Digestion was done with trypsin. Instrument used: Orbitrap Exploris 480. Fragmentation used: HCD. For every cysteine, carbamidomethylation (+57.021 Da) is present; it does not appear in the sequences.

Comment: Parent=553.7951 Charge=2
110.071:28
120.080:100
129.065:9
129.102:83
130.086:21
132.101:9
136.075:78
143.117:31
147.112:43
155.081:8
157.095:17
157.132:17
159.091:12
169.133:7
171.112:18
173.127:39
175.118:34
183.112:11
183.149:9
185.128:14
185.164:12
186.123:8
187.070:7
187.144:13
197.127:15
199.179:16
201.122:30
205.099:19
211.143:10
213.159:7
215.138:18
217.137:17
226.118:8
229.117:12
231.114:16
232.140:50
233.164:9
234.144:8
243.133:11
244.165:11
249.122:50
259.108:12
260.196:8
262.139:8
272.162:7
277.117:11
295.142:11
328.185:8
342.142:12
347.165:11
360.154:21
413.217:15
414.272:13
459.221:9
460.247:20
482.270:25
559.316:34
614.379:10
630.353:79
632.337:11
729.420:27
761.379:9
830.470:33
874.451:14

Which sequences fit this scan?
1. EFTVAVLDGR | high

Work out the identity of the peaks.
175.118 is y1, 232.140 is y2, 347.165 is y3, 460.247 is y4, 559.316 is y5, 630.353 is y6, 729.420 is y7, 830.470 is y8, 277.117 is b2, 259.108 is b2-H2O, 360.154 is b3-H2O, 459.221 is b4-H2O, 249.122 is a2, 328.185 is int. VLD, 120.080 is imm(F)

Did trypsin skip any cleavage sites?
Zero missed sites.

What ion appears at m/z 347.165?
m/z 347.165 corresponds to y3, i.e. the last 3 residues (DGR), charge 1+.